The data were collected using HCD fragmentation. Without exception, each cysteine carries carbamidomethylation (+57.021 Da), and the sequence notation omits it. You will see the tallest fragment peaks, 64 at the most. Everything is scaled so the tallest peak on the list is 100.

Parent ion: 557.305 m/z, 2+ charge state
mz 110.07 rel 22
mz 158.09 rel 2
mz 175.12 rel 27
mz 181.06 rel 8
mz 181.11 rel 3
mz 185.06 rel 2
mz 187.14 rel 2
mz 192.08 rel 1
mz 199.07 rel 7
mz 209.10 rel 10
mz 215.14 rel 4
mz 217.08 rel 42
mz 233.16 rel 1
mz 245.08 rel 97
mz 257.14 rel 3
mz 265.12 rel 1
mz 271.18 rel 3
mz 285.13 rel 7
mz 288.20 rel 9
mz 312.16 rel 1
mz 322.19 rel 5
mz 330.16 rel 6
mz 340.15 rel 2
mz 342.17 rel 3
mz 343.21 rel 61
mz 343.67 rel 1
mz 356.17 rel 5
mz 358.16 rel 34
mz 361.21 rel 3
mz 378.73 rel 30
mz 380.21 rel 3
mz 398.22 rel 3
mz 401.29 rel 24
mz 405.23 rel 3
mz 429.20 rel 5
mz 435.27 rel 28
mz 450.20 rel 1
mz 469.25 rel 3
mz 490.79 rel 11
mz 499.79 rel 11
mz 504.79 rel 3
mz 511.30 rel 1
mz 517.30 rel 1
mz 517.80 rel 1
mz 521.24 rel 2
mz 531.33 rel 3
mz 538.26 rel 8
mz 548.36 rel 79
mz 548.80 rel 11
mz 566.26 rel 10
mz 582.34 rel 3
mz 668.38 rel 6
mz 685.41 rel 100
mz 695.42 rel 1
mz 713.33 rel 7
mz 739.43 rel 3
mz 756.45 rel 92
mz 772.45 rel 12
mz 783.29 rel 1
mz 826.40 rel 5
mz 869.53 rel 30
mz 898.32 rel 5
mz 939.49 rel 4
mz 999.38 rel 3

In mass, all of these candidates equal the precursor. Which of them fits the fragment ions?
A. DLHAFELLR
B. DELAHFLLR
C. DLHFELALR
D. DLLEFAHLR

(B)
Series b and y, matched ions: 7 for A, 18 for B, 5 for C and 6 for D.

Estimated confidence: almost certain, 99%
Peaks accounted for:
m/z 175.12: y1
m/z 288.20: y2
m/z 401.29: y3
m/z 548.36: y4
m/z 685.41: y5
m/z 343.21: y5++
m/z 756.45: y6
m/z 378.73: y6++
m/z 869.53: y7
m/z 435.27: y7++
m/z 499.79: y8++
m/z 245.08: b2
m/z 358.16: b3
m/z 429.20: b4
m/z 566.26: b5
m/z 713.33: b6
m/z 826.40: b7
m/z 939.49: b8
m/z 158.09: y1-NH3
m/z 271.18: y2-NH3
m/z 531.33: y4-NH3
m/z 668.38: y5-NH3
m/z 739.43: y6-NH3
m/z 490.79: y8-H2O++
m/z 340.15: b3-H2O
m/z 217.08: a2
m/z 330.16: a3
m/z 538.26: a5
m/z 548.80: parent-NH3++
m/z 181.11: AH-CO internal
m/z 209.10: AH internal
m/z 257.14: HF-CO internal
m/z 285.13: HF internal
m/z 322.19: LAH internal
m/z 356.17: AHF internal
m/z 398.22: HFL internal
m/z 469.25: LAHF internal
m/z 511.30: HFLL internal
m/z 110.07: immonium H